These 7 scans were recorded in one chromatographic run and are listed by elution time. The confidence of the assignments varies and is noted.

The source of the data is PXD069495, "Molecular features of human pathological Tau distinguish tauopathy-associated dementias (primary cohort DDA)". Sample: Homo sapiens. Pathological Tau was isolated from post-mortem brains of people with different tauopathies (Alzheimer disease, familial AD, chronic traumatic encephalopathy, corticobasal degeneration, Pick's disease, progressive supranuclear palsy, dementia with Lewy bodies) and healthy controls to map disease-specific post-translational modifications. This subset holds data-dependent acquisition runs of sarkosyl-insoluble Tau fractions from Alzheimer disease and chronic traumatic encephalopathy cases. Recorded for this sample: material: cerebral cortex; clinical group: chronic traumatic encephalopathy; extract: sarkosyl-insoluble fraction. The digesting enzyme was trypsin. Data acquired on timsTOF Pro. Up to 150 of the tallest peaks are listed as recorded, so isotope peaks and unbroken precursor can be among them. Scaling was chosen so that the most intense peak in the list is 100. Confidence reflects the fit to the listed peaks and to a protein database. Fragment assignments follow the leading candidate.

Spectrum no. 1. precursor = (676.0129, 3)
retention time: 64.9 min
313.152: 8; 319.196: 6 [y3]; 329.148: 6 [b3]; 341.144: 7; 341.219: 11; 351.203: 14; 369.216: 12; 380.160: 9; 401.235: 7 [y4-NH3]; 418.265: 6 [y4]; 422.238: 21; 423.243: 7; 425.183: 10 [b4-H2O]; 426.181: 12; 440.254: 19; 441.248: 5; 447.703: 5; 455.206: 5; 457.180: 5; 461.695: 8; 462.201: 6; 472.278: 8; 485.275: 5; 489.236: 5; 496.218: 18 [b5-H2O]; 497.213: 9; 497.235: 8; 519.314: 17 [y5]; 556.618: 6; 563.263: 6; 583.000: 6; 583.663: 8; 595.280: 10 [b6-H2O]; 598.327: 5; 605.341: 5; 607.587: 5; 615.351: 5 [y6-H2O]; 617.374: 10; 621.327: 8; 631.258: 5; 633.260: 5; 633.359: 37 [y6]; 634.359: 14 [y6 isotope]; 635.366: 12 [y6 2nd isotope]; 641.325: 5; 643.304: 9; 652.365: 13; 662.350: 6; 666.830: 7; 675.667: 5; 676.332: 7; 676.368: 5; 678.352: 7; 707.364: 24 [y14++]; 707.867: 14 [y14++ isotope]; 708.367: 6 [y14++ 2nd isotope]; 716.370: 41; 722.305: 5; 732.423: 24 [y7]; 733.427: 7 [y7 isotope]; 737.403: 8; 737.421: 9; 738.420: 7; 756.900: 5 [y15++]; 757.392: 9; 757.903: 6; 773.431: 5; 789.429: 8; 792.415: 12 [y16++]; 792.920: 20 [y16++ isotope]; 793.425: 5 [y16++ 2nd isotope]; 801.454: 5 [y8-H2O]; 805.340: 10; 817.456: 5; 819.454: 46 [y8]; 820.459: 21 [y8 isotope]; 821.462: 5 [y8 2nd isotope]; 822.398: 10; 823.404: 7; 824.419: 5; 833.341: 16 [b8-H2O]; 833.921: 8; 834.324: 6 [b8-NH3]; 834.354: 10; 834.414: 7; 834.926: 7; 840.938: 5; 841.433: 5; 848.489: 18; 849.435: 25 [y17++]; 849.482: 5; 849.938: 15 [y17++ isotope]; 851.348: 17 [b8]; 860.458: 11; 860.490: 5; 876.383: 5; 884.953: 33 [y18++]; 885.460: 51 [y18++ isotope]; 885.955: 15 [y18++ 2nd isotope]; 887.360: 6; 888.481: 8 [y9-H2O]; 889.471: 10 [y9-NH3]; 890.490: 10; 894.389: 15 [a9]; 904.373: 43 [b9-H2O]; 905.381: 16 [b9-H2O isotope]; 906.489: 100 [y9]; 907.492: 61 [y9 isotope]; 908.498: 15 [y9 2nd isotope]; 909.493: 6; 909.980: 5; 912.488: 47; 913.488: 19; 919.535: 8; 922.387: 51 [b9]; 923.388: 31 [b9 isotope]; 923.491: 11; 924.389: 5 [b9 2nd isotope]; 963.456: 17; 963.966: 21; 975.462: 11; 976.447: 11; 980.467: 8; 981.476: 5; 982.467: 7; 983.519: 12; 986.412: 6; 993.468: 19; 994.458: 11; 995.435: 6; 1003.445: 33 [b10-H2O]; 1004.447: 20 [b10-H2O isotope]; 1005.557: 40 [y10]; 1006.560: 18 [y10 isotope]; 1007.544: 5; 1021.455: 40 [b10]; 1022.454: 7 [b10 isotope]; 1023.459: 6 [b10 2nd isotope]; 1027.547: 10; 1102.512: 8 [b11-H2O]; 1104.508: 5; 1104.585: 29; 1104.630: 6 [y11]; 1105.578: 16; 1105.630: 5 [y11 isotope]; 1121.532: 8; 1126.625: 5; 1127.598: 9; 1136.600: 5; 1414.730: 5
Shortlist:
- EQANAVSEAVVSSVNTVATK with a sodium ion in place of a proton (+21.982 Da) (unlocalised) [90%]

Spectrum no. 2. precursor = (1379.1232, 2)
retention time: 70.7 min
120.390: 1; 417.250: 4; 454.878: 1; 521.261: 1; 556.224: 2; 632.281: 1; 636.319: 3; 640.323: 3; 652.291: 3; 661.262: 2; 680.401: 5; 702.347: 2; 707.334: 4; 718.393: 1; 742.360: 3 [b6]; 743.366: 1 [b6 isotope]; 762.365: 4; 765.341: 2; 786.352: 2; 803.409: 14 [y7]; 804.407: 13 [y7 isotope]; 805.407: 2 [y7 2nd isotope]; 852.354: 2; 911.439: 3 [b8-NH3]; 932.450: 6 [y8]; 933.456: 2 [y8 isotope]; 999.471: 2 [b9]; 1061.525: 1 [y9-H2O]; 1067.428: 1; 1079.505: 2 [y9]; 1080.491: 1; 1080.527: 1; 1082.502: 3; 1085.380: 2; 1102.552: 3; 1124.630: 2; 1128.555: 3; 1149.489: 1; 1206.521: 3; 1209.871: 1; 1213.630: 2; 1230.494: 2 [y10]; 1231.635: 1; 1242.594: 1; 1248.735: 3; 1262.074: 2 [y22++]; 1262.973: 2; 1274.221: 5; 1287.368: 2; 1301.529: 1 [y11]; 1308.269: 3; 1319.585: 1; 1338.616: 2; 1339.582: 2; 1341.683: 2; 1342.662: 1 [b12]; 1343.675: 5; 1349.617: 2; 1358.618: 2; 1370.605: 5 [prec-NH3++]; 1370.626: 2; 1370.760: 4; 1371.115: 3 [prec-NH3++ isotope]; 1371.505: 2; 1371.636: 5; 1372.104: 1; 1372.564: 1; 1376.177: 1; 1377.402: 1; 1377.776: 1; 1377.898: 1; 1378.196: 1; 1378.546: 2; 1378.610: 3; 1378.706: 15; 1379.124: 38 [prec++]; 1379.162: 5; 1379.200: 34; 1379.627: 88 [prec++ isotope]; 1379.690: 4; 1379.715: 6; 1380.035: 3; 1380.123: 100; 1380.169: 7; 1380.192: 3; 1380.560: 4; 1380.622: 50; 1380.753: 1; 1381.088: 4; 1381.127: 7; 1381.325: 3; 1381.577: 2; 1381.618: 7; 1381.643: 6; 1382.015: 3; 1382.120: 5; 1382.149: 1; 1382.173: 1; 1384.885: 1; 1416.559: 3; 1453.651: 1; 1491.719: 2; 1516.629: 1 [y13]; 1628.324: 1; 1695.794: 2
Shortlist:
- AYHEQLSVAEITNAC[Trioxidation]FEPANQM[Oxidation]VK [40%]

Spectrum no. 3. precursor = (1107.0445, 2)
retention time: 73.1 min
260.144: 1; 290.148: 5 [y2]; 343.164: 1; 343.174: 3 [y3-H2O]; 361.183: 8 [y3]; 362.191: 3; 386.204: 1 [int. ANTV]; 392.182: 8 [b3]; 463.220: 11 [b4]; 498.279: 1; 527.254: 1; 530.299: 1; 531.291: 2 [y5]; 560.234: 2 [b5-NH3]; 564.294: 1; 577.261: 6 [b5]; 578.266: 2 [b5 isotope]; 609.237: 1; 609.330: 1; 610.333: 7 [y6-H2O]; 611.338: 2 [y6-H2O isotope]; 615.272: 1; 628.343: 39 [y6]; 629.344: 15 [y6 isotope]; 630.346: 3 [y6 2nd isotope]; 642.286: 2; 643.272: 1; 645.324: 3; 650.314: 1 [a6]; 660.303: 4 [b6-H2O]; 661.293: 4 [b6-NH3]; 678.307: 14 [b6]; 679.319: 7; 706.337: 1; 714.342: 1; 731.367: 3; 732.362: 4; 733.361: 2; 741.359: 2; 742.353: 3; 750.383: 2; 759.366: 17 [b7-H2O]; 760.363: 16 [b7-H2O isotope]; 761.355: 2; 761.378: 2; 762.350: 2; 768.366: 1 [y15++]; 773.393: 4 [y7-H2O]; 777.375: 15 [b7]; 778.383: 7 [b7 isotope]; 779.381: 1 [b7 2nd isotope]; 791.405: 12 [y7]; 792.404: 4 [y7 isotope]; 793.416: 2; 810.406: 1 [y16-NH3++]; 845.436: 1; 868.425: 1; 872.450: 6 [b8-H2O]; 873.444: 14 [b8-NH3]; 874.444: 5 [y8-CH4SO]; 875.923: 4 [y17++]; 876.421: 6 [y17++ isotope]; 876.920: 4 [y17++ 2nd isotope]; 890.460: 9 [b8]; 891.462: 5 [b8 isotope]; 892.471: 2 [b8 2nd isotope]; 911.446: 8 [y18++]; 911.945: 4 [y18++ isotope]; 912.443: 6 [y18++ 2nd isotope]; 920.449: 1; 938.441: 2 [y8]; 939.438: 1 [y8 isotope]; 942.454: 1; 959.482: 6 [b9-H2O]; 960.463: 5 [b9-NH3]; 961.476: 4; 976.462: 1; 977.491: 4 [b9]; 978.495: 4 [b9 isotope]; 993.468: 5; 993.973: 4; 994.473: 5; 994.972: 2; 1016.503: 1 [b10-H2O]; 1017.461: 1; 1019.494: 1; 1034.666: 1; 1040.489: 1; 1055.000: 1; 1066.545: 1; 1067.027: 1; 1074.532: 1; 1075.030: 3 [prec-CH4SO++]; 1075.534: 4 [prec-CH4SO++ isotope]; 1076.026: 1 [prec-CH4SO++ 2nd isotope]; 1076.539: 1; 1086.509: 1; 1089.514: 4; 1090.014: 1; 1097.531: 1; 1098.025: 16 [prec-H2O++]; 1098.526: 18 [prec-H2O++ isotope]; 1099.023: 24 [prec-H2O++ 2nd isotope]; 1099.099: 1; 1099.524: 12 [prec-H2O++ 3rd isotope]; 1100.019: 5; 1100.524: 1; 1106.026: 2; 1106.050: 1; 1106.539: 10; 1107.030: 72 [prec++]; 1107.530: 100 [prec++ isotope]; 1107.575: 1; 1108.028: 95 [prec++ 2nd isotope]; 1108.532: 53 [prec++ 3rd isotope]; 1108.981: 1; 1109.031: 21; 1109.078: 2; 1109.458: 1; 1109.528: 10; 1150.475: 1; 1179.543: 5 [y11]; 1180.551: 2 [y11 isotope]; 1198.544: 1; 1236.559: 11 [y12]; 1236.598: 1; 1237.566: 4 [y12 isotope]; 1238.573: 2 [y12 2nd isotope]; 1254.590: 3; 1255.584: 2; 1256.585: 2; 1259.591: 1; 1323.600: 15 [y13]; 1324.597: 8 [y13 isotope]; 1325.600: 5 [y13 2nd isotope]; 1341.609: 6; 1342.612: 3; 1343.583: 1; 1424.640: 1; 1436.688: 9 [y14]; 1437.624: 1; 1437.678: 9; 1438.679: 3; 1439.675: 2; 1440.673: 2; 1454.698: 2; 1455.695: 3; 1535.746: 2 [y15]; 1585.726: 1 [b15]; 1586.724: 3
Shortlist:
- DLYANTVLSGGT[Dehydrated]TM[Oxidation]YPGIADR [45%]
- DLYANTVLSGGTT[Dehydrated]M[Oxidation]YPGIADR [45%]

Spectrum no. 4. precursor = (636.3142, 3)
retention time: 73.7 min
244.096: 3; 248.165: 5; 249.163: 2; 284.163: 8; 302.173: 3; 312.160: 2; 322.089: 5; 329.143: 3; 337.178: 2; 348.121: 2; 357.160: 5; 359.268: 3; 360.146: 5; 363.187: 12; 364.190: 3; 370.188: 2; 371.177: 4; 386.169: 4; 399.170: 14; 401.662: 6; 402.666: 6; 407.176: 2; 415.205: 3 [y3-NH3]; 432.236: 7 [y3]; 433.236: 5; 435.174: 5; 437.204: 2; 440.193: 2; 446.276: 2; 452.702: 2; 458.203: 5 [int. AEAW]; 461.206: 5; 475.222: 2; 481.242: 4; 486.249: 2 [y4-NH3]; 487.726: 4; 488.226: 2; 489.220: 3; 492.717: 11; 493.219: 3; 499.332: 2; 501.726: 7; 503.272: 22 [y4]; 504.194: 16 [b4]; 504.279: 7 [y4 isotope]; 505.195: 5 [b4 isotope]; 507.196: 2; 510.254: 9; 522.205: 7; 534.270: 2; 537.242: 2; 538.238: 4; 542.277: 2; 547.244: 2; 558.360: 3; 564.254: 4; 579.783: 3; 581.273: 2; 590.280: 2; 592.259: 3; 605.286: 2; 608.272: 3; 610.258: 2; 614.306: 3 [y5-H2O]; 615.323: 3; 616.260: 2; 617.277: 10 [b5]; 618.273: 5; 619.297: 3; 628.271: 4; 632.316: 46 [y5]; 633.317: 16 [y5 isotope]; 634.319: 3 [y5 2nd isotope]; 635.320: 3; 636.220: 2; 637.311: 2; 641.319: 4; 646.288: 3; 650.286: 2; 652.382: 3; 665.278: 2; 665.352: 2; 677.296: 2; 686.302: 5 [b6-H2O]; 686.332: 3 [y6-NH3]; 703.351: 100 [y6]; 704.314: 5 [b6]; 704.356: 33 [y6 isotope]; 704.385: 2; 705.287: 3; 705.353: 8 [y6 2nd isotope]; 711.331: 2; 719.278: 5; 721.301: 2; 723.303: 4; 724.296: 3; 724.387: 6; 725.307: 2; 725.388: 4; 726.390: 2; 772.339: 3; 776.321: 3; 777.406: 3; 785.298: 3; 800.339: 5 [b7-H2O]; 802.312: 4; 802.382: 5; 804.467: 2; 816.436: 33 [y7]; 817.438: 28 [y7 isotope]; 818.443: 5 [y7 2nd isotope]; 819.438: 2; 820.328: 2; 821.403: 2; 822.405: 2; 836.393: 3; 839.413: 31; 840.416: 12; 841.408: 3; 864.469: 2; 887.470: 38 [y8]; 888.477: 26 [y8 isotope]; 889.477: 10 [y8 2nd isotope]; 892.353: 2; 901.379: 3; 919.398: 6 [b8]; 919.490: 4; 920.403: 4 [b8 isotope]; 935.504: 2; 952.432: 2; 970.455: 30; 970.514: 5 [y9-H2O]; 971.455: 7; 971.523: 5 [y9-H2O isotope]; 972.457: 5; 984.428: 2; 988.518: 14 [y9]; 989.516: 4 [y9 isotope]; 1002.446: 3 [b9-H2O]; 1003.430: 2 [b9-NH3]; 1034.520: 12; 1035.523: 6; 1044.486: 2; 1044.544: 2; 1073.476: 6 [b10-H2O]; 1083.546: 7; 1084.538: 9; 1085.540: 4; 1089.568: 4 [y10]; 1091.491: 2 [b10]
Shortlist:
- [Formyl]-AVC[Propionamide]MLSNTTAIAEAWAR [85%]
Intensity explained: 51%

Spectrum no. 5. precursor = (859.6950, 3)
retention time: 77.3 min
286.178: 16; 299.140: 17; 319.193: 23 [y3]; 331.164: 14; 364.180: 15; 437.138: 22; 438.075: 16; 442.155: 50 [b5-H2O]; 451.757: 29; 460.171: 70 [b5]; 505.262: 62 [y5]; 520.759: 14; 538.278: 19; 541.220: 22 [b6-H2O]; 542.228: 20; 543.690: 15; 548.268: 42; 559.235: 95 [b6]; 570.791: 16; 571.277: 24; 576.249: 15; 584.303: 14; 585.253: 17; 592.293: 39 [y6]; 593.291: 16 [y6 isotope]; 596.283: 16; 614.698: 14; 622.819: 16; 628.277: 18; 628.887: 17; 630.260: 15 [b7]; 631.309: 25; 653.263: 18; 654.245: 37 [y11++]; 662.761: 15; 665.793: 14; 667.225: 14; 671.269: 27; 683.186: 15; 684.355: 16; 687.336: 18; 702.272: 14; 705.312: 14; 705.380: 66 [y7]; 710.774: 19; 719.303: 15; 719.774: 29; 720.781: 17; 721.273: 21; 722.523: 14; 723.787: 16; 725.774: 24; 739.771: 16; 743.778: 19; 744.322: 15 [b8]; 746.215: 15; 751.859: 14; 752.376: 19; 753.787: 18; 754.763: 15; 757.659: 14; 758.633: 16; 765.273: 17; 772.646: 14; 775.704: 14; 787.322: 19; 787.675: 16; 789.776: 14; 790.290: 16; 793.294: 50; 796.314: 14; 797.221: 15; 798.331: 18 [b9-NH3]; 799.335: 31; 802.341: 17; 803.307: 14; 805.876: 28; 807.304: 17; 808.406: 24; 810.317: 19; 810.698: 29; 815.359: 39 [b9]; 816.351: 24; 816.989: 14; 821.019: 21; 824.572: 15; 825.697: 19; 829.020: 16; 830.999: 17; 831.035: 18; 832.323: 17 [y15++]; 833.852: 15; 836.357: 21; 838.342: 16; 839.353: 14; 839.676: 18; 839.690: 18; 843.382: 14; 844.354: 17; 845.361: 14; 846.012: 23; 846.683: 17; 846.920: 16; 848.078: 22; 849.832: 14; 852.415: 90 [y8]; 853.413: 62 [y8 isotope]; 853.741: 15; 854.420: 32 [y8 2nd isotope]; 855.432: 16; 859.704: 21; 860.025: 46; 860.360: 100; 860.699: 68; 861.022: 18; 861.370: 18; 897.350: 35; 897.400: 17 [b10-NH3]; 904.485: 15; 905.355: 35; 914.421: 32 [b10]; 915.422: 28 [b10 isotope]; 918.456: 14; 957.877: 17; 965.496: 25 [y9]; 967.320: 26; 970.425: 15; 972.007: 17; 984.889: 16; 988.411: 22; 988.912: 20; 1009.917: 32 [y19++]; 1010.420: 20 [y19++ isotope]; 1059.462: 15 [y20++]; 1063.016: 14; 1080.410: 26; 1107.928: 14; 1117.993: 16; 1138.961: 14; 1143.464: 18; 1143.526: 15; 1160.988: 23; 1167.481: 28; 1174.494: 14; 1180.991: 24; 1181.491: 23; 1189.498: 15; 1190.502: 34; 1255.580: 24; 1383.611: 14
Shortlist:
- AEGSDVANAVLDGADC[Propionamide]IM[Oxidation]LSGETAK and an iron(III) ion in place of three protons (+52.911 Da), position not fixed by the fragments [90%]

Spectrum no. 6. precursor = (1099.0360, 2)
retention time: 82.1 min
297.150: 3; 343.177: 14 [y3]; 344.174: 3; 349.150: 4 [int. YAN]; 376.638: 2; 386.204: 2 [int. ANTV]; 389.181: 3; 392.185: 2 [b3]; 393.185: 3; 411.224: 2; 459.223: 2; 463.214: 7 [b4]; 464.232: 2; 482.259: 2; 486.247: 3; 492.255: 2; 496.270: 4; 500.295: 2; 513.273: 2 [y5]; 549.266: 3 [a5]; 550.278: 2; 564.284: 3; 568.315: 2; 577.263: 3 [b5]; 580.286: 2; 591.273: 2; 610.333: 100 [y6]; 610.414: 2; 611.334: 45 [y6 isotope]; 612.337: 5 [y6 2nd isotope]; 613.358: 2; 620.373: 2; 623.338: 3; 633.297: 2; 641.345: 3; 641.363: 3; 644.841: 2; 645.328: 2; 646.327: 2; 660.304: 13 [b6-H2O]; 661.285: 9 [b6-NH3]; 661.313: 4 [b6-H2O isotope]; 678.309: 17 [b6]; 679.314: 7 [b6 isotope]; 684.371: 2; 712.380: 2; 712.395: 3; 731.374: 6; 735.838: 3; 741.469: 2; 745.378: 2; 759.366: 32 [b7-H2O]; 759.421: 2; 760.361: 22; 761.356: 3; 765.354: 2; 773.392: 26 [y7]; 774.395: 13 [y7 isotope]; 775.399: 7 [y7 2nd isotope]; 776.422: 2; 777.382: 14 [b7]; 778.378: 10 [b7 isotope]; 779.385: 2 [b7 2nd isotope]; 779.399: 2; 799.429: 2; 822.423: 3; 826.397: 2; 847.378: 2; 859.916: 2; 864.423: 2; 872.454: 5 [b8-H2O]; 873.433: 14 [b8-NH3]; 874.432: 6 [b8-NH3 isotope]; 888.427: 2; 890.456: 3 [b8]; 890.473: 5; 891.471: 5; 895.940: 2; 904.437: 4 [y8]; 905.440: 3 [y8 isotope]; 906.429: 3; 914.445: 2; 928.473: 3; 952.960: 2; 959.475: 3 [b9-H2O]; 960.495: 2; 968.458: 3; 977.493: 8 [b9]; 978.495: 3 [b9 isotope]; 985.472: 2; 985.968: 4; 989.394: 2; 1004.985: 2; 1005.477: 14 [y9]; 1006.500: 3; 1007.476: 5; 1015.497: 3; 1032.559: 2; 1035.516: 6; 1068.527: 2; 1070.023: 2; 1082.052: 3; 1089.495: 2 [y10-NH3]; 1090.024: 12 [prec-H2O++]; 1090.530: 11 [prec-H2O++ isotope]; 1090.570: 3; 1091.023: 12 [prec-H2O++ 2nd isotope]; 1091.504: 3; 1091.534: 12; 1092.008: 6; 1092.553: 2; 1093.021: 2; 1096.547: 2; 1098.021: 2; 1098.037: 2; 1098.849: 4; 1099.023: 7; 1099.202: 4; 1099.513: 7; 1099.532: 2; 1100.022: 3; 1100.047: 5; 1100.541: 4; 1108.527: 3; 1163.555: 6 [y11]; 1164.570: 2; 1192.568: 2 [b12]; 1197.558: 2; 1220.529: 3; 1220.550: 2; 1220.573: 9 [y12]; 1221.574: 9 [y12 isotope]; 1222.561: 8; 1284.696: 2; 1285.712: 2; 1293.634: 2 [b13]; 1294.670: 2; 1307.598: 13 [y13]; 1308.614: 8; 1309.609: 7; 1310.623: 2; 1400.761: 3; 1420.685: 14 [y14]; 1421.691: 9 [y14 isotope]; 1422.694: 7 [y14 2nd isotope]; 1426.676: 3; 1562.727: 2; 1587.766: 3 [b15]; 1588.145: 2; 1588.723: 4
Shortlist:
- DLYANTVLSGGTTMYPGIAD[Dehydrated]R [85%]
Intensity explained: 61%

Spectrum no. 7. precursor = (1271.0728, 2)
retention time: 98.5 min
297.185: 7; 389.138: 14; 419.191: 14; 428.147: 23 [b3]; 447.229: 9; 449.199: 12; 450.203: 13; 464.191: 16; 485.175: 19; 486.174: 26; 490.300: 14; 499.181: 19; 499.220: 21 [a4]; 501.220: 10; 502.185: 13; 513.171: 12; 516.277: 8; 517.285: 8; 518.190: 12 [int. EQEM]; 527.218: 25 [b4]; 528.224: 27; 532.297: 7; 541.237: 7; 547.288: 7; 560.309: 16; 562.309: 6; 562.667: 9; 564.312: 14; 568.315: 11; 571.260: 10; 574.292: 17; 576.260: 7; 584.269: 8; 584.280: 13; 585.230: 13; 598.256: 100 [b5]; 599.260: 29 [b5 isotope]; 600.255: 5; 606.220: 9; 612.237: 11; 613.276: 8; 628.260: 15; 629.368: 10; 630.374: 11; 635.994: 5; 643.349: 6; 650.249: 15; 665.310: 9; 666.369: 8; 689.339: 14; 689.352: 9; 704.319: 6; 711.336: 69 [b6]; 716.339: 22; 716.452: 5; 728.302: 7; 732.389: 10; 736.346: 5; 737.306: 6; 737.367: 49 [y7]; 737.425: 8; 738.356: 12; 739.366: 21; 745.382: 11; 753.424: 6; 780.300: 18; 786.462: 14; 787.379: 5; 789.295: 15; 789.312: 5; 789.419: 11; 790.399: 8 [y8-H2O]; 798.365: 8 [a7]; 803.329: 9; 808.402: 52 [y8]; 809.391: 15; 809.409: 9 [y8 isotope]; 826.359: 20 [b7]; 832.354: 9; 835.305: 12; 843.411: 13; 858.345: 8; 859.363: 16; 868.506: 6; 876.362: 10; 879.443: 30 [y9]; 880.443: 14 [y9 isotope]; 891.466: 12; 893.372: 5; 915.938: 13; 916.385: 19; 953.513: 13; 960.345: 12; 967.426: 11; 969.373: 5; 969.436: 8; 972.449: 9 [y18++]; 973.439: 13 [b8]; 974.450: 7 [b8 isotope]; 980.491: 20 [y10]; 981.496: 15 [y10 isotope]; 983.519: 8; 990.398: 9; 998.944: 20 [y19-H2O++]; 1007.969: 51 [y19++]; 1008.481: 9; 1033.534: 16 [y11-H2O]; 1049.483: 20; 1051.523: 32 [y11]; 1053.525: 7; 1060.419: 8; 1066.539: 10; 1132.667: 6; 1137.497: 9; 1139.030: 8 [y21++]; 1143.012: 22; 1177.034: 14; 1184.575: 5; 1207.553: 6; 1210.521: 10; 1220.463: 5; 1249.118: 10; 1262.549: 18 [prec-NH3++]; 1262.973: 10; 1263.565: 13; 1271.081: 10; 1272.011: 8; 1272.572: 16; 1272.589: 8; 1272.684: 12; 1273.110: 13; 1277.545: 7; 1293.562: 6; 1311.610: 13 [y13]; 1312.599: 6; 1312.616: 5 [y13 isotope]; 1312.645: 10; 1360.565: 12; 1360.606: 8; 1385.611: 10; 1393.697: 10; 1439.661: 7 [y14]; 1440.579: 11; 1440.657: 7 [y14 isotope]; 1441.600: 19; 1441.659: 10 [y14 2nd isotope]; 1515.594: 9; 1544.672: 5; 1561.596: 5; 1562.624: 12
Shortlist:
- LC[Trioxidation]YVALDFEQEMATAASSSSLEK [85%]
Intensity explained: 36%